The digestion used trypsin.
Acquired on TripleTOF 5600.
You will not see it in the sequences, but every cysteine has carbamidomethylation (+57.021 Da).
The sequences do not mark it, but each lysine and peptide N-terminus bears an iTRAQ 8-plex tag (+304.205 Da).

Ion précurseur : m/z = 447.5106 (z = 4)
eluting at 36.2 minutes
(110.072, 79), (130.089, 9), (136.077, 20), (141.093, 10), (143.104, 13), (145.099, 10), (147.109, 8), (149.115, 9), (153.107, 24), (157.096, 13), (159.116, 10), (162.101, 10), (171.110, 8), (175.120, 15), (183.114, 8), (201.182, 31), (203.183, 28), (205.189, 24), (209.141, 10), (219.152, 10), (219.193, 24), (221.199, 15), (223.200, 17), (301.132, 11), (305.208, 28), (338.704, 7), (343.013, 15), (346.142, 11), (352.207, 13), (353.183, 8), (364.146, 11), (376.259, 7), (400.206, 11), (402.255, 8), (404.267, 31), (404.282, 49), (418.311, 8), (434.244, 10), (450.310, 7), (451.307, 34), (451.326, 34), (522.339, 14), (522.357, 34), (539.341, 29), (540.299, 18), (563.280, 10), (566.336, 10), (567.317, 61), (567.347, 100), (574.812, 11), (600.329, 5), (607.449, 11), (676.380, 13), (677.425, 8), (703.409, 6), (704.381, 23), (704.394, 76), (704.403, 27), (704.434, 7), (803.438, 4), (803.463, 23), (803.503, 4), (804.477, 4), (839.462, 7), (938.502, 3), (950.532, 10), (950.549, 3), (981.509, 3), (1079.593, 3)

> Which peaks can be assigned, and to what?
451.33: y1 +K | 522.36: y2 +A | 404.28: b1 +V | 567.35: b2 +Y | 704.40: b3 +H | 803.46: b4 +V | 950.53: b5 +F | 1079.59: b6 +E | 540.30: b6++ | 574.81: b7-H2O++ | 539.34: a2 | 110.07: imm(H) | 136.08: imm(Y)

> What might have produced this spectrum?
VYHVFESVAK (confidence 99%)

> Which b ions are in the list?
b1, b2, b3, b4, b5 and b6.

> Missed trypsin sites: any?
No missed sites.

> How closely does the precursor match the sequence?
Referenced to the computed m/z of 447.5132, the error is -5.9 ppm.